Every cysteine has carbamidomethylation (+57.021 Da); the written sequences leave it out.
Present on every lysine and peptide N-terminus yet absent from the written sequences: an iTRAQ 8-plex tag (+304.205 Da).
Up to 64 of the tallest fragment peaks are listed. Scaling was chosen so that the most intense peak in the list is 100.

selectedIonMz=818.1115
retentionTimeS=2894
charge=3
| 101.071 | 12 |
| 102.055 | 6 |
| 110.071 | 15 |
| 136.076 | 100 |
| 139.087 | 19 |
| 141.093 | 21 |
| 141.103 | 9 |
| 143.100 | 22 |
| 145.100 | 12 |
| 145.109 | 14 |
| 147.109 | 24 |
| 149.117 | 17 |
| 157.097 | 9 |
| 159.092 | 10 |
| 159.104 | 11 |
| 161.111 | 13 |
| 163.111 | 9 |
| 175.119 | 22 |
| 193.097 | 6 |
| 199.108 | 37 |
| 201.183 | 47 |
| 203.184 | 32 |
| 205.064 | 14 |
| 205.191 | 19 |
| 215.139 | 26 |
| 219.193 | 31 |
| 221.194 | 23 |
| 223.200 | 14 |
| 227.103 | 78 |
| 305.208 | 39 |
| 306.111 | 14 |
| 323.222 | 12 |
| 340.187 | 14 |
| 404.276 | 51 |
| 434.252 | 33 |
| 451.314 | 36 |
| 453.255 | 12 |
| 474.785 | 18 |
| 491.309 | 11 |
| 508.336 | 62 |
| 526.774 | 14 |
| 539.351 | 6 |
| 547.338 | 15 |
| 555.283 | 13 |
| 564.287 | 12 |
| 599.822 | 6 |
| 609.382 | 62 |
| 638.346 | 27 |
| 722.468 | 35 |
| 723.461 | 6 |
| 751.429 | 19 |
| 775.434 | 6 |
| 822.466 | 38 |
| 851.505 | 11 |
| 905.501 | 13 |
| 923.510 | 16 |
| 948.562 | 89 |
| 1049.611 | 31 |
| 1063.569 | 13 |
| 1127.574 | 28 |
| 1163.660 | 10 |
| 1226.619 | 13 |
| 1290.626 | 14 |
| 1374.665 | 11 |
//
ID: VSM[Oxidation]LATM[Oxidation]GYITPEITGK
Estimated confidence: 65%
Close rivals: VSM[Oxidation]LATM[Oxidation]GYITPELTGK - 30%
Neutral mass: 2451.313 Da
Marked peaks, assuming the first: [(102.055, "imm(E)"), (136.076, "imm(Y)"), (199.108, "int. TP"), (205.064, "int. M[Oxidation]G"), (215.139, "int. IT"), (227.103, "int. PE"), (305.208, "intact tag"), (306.111, "int. TM[Oxidation]G"), (340.187, "int. PEI"), (404.276, "b(1)+"), (451.314, "y(1)+"), (474.785, "y(6)++"), (491.309, "b(2)+"), (508.336, "y(2)+"), (609.382, "y(3)+"), (638.346, "b(3)+"), (722.468, "y(4)+"), (751.429, "b(4)+"), (822.466, "b(5)+"), (851.505, "y(5)+"), (905.501, "b(6)-H2O+"), (923.510, "b(6)+"), (948.562, "y(6)+"), (1049.611, "y(7)+"), (1063.569, "b(8)-CH4SO+"), (1127.574, "b(8)+"), (1290.626, "b(9)+")]

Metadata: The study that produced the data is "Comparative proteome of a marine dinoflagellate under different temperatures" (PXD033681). Material from Prorocentrum donghaiense was analysed. The study asks how temperature changes the proteome of the marine dinoflagellate Prorocentrum donghaiense. Cultures were acclimated semi-continuously at 19, 22, 25 and 28 °C, and two biological replicates per temperature were combined in one iTRAQ 8-plex set that was fractionated before LC-MS/MS. Conditions of this sample: material: cells; medium: K medium in filtered seawater (30 psu); itraq mix: 19, 22, 25 and 28 °C, two biological replicates each. Peptides were produced with trypsin as the protease. Instrument: Q Exactive; fragmentation: HCD.